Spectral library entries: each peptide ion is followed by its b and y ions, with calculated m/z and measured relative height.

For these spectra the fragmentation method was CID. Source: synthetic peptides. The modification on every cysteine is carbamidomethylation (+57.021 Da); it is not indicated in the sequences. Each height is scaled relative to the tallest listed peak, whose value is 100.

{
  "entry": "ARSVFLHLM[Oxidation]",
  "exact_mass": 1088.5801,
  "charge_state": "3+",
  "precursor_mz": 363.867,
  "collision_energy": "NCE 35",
  "masses": [166.053, 207.627, 228.146, 265.144, 279.137, 281.161, 315.178, 337.703, 338.678, 406.232, 414.246, 416.196, 462.774, 529.280, 561.314, 676.349],
  "heights": [6.38, 12.77, 4.25, 9.58, 6.38, 42.55, 6.38, 10.64, 77.64, 14.89, 78.71, 14.89, 19.15, 100.00, 8.51, 43.63],
  "assignment": ["y1", "b4++", "b2", "y4++", "y2", "b5++", "b3", "b6++", "y5++", "b7++", "b4", "y3", "b8++", "y4", "b5", "y5"]
}

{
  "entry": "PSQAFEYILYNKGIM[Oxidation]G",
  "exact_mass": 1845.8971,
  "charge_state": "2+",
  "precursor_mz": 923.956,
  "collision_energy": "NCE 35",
  "masses": [313.151, 336.159, 384.188, 393.180, 512.778, 521.275, 531.256, 635.318, 658.831, 660.299, 727.869, 732.366, 756.380, 798.381, 812.922, 823.362, 831.913, 875.429, 886.440, 911.466, 936.446, 1024.550, 1049.530, 1187.613, 1212.594, 1316.656, 1326.636, 1454.731, 1463.724, 1511.753, 1534.761, 1624.837, 1749.852],
  "heights": [5.00, 2.00, 8.00, 3.00, 4.00, 13.00, 10.00, 37.99, 3.00, 18.01, 2.00, 3.00, 9.00, 100.00, 9.00, 33.01, 3.00, 6.00, 45.00, 38.99, 26.00, 33.01, 52.00, 37.01, 25.00, 25.00, 6.00, 10.00, 16.00, 3.00, 9.00, 31.01, 1.00],
  "assignment": ["b3", "y3", "b4", "y4", "y9++", "y5", "b5", "y6", "y11++", "b6", "b12++", "y12++", "b13++", "y7", "b14++", "b7", "y14++", "y15++", "b15++", "y8", "b8", "y9", "b9", "y10", "b10", "y11", "b11", "b12", "y12", "b13", "y13", "b14", "y15"]
}

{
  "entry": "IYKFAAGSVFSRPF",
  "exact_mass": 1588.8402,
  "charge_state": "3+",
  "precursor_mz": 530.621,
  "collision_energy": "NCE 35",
  "masses": [166.086, 263.139, 277.155, 327.174, 347.700, 376.708, 405.250, 419.240, 420.224, 448.735, 469.261, 484.253, 506.272, 519.772, 542.795, 586.311, 593.306, 623.355, 653.341, 657.354, 664.362, 694.392, 712.888, 738.885, 751.414, 752.409, 838.446, 839.441, 896.462, 937.514],
  "heights": [3.00, 14.00, 4.00, 25.00, 1.00, 9.00, 4.00, 15.00, 5.00, 4.00, 37.01, 2.00, 38.99, 3.00, 5.00, 6.00, 2.00, 4.00, 100.00, 12.00, 22.00, 6.00, 11.00, 5.00, 3.00, 5.00, 13.00, 6.00, 1.00, 12.00],
  "assignment": ["y1", "y2", "b2", "y5++", "b6++", "y6++", "b3", "y3", "y7++", "y8++", "b9++", "y9++", "y4", "y10++", "b10++", "b11++", "y11++", "b5", "y5", "y12++", "b12++", "b6", "b13++", "y13++", "b7", "y6", "b8", "y7", "y8", "b9"]
}

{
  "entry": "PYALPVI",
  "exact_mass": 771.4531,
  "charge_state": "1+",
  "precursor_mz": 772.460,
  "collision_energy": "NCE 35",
  "masses": [231.170, 261.123, 328.223, 332.160, 441.307, 445.245, 512.344, 542.297, 641.366, 675.408],
  "heights": [1.00, 21.00, 75.98, 89.01, 17.00, 100.00, 2.00, 16.00, 56.98, 4.00],
  "assignment": ["y2", "b2", "y3", "b3", "y4", "b4", "y5", "b5", "b6", "y6"]
}

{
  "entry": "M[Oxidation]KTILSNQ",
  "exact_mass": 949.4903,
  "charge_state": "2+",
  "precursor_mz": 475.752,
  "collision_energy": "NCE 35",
  "masses": [147.076, 261.119, 276.138, 348.151, 402.235, 402.718, 461.235, 490.269, 603.353, 675.367, 690.385, 803.462, 804.428],
  "heights": [15.38, 15.38, 23.07, 46.14, 15.38, 30.76, 46.14, 30.76, 100.00, 15.38, 38.45, 15.38, 46.14],
  "assignment": ["y1", "y2", "b2", "y3", "y7++", "b7++", "y4", "b4", "b5", "y6", "b6", "y7", "b7"]
}

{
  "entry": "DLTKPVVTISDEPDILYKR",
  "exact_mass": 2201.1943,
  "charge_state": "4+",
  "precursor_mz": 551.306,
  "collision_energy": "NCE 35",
  "masses": [229.118, 346.726, 377.229, 404.240, 412.547, 427.753, 450.242, 452.766, 458.261, 466.277, 484.295, 517.287, 527.811, 574.801, 618.317, 625.019, 649.846, 654.382, 658.702, 674.859, 696.396, 725.383, 753.451, 854.498, 872.978, 967.582],
  "heights": [4.00, 7.00, 3.00, 1.00, 3.00, 6.00, 16.00, 7.00, 1.00, 8.00, 30.00, 8.00, 12.00, 18.01, 100.00, 3.00, 2.00, 5.00, 46.00, 24.00, 1.00, 22.00, 12.00, 9.00, 2.00, 1.00],
  "assignment": ["b2", "y5++", "b7++", "y6++", "y10+++", "b8++", "y11+++", "y7++", "b4", "y3", "b9++", "y8++", "b10++", "y9++", "y10++", "y16+++", "b12++", "b6", "y17+++", "y11++", "y18+++", "y12++", "b7", "b8", "y15++", "b9"]
}

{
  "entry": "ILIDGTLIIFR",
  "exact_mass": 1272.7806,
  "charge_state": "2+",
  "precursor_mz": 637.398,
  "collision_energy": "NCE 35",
  "masses": [227.175, 322.187, 340.259, 410.258, 435.271, 455.286, 512.308, 524.313, 548.355, 580.856, 613.356, 661.440, 726.440, 762.487, 819.509, 839.524, 934.536, 952.608, 1047.620, 1099.676, 1160.704],
  "heights": [26.98, 19.10, 10.11, 2.25, 29.22, 17.98, 4.50, 32.59, 33.72, 12.36, 17.98, 17.98, 20.23, 8.99, 29.22, 19.10, 65.19, 12.36, 100.00, 6.74, 4.50],
  "assignment": ["b2", "y2", "b3", "y7++", "y3", "b4", "b5", "y9++", "y4", "y10++", "b6", "y5", "b7", "y6", "y7", "b8", "y8", "b9", "y9", "b10", "y10"]
}

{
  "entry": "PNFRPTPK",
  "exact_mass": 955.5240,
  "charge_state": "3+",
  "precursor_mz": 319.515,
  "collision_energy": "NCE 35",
  "masses": [147.113, 212.103, 221.637, 244.166, 258.140, 299.687, 306.666, 357.190, 359.171, 373.221, 405.716, 430.243, 442.266, 515.273],
  "heights": [5.00, 13.00, 3.00, 7.00, 12.00, 9.00, 4.00, 21.00, 2.00, 49.00, 6.00, 100.00, 5.00, 1.00],
  "assignment": ["y1", "b2", "y4++", "y2", "b4++", "y5++", "b5++", "b6++", "b3", "y6++", "b7++", "y7++", "y4", "b4"]
}